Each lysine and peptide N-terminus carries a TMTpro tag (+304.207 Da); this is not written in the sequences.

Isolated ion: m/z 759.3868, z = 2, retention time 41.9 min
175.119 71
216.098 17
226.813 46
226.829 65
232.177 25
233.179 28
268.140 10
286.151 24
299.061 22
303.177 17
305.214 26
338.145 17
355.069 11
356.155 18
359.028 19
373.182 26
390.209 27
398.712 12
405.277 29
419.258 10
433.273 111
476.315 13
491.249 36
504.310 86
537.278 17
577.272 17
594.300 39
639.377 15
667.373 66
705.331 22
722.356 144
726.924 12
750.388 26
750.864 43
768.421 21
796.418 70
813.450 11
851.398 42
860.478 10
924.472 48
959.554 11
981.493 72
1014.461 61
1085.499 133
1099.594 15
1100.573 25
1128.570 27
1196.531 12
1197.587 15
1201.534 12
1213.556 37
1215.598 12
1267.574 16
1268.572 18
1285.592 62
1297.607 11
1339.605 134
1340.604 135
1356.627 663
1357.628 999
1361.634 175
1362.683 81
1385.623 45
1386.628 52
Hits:
  QAYEQGFSQR 99%
Calculated mass: 1516.7595 Da
Mass error: -0.3 ppm
Matched intensity: 31%
Neutral mass: 1516.759 Da
Order not shown by the fragments: none
Annotated peaks:
y1 175.119
y2-NH3 286.151
y2 303.177
cleaved tag 305.214
y3-NH3 373.182
y3 390.209
a1 405.277
b1 433.273
a2 476.315
b2 504.310
y4 537.278
y5-NH3 577.272
y5 594.300
a3 639.377
b3 667.373
y6-NH3 705.331
y6 722.356
precursor-H2O^2+ 750.388
a4 768.421
b4 796.418
y7 851.398
b5 924.472
b6 981.493
y8 1014.461
y9 1085.499
a7 1100.573
b7 1128.570
b8-H2O 1197.587
b8 1215.598

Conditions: Proteins were cut into peptides with trypsin. The measurements were made on Orbitrap Fusion Lumos.